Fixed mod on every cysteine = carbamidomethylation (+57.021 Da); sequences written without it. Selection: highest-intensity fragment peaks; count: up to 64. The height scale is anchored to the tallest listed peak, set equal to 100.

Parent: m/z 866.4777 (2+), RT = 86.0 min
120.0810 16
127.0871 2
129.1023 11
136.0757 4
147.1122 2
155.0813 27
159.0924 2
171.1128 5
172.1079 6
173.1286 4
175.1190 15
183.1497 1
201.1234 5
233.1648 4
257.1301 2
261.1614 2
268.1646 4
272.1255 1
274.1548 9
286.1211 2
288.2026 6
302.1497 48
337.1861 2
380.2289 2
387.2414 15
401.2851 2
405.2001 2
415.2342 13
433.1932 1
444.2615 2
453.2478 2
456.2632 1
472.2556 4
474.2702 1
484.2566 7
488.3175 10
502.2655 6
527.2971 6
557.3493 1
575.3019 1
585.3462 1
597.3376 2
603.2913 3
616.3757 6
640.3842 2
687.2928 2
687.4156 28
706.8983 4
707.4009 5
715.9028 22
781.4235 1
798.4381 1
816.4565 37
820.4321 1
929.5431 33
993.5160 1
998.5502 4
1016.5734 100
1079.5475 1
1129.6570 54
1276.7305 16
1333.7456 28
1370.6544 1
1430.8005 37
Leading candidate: LGMPGFLSLEAQSLLR - firm
Mods: none; Calculated monoisotopic mass: 1730.9389 Da; Bond coverage: 14 of 15; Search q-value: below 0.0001; Source protein: Ribosomal protein S6 kinase (DPMN_046043, A0A9D4I1X2); Protein positions: 277-292; Organism: Dreissena polymorpha; Residues whose order the peaks leave open: L1-G2
Fragment matches: 120.0810 (imm F), 127.0871 (int PG-CO), 155.0813 (int PG), 171.1128 (b2), 173.1286 (int LS-CO), 175.1190 (y1), 201.1234 (int LS), 233.1648 (int FL-CO), 261.1614 (int FL), 274.1548 (a3), 286.1211 (int GMP), 288.2026 (y2), 302.1497 (b3), 401.2851 (y3), 415.2342 (int PGFL), 433.1932 (int MPGF), 488.3175 (y4), 502.2655 (int PGFLS), 575.3019 (a6), 603.2913 (b6), 616.3757 (y5), 687.4156 (y6), 706.8983 (y13-H2O 2+), 707.4009 (y13-H2O 2+ iso1), 715.9028 (y13 2+), 781.4235 (y14 2+), 816.4565 (y7), 929.5431 (y8), 1016.5734 (y9), 1129.6570 (y10), 1276.7305 (y11), 1333.7456 (y12), 1430.8005 (y13)

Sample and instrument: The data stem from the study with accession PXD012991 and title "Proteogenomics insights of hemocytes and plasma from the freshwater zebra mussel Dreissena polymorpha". Taxonomy: Dreissena polymorpha. Protease: trypsin. Acquisition instrument: Q Exactive.